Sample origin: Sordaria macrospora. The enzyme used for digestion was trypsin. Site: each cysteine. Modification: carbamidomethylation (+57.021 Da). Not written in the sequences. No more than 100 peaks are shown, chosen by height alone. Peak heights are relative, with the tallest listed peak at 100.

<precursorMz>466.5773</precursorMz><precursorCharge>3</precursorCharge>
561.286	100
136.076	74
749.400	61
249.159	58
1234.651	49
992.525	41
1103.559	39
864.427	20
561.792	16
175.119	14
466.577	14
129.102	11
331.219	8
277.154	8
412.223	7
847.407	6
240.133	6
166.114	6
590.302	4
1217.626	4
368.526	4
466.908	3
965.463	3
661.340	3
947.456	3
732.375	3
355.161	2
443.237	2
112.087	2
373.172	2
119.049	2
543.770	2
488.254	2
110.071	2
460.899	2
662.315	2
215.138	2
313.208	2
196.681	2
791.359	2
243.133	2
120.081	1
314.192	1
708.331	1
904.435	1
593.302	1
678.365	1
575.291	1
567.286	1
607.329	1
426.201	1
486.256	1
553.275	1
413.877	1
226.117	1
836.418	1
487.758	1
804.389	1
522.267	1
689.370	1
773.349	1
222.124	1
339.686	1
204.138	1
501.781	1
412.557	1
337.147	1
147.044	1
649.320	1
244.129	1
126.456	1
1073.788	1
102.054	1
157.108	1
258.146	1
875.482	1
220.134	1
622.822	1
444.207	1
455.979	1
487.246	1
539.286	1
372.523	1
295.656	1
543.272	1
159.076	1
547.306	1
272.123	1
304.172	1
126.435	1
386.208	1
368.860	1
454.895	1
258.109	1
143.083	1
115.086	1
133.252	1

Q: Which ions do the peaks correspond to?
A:
175.119,y1
331.219,y2
166.114,y2(2+)
607.329,y4
304.172,y4(2+)
678.365,y5
339.686,y5(2+)
749.400,y6
864.427,y7
992.525,y8
561.286,y9(2+)
1234.651,y10
412.223,y10(3+)
277.154,b2
649.320,b5
157.108,y1-H2O
313.208,y2-H2O
314.192,y2-NH3
443.237,y3-NH3
222.124,y3-NH3(2+)
590.302,y4-NH3
295.656,y4-NH3(2+)
661.340,y5-NH3
732.375,y6-NH3
847.407,y7-NH3
487.758,y8-H2O(2+)
488.254,y8-NH3(2+)
1103.559,y9-H2O
1217.626,y10-NH3
249.159,a2
460.899,precursor-NH3(3+)
466.577,precursor(3+)
115.086,int. AA-CO
143.083,int. AA
215.138,int. IE-CO
240.133,int. EK-H2O
243.133,int. IE
244.129,int. KD
258.109,int. DAA
258.146,int. EK
355.161,int. EKD-H2O
373.172,int. EKD
444.207,int. EKDA
486.256,int. IEKD
102.054,imm E
112.087,imm R-NH3
120.081,imm F
136.076,imm Y
412.557,y10(3+) isotope
466.908,precursor(3+) isotope
561.792,y9(2+) isotope

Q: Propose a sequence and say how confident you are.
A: {"YIEKDAAFERR": "99%"}